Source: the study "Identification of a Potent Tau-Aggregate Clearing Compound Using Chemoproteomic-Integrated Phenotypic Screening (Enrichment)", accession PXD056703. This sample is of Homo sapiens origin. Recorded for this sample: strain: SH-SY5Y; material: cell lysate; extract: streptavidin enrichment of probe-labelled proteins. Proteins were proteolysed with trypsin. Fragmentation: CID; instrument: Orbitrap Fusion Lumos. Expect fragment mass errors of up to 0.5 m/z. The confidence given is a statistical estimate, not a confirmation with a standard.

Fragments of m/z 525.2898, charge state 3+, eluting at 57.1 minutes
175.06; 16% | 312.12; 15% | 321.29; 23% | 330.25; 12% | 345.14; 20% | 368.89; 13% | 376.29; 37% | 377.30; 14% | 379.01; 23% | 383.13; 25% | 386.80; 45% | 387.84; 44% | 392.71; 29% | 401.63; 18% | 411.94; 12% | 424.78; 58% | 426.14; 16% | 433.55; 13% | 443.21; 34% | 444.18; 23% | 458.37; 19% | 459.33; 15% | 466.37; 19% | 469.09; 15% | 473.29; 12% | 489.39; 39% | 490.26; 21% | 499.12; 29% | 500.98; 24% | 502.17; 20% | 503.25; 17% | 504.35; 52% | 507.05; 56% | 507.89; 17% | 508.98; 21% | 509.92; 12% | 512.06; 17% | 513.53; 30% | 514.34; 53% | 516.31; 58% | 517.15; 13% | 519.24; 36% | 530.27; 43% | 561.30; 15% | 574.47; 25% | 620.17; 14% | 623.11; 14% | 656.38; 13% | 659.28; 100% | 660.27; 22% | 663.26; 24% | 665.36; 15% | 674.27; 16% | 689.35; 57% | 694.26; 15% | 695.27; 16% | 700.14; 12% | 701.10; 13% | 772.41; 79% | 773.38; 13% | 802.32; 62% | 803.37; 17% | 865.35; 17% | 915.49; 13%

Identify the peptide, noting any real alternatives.
#1 TK[TMT6plex]DDIIEFAHR [0.99]

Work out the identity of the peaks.
y1	175.06
y2	312.12
y5^2	330.25
b4^2	345.14
y3	383.13
y6^2	386.80
b5-H2O^2	392.71
b5^2	401.63
y7^2	443.21
b6^2	458.37
y8^2	500.98
prec-H2O^3	519.24
y4	530.27
b3	574.47
y5	659.28
y5 isotope	660.27
b4	689.35
y6	772.41
y6 isotope	773.38
b5	802.32
b5 isotope	803.37
b6	915.49

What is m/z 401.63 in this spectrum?
The ion b5^2 gives the peak at m/z 401.63; it corresponds to the first 5 residues (TKDDI), charge 2+.

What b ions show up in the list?
b3, b4, b5 and b6.